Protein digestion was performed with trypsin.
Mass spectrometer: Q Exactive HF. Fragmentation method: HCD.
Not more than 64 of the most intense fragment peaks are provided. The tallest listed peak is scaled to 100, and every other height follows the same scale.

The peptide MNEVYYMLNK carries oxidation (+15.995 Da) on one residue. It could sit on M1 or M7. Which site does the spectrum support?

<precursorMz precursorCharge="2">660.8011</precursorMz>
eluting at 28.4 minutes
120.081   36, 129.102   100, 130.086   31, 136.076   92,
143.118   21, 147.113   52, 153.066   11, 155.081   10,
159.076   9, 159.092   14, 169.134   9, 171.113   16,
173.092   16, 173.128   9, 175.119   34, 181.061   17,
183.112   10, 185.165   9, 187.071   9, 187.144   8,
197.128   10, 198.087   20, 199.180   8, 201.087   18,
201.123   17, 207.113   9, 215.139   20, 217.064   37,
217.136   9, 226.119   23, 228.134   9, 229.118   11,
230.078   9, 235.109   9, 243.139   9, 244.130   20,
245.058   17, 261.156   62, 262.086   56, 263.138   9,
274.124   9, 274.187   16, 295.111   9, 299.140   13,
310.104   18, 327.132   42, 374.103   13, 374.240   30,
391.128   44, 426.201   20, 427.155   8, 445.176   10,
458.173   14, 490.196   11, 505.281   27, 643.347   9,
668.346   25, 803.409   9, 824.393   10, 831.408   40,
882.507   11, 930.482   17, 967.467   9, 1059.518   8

The observation of b2 at 262.086, b3 at 391.128 and y6 at 831.408 is consistent with M1 and inconsistent with M7. Answer: M1 (M(ox)NEVYYMLNK).

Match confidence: 0.99
Peaks accounted for:
- 129.102: y1-H2O
- 130.086: y1-NH3
- 136.076: Y immonium
- 147.113: y1
- 198.087: b2-CH4SO
- 201.123: internal EV-CO
- 228.134: internal LN
- 229.118: internal EV
- 244.130: y2-NH3
- 245.058: b2-NH3
- 261.156: y2
- 262.086: b2
- 263.138: internal VY
- 295.111: internal YM
- 327.132: b3-CH4SO
- 374.103: b3-NH3
- 374.240: y3
- 391.128: b3
- 426.201: b4-CH4SO
- 458.173: internal YYM
- 490.196: b4
- 505.281: y4
- 668.346: y5
- 831.408: y6
- 930.482: y7
- 1059.518: y8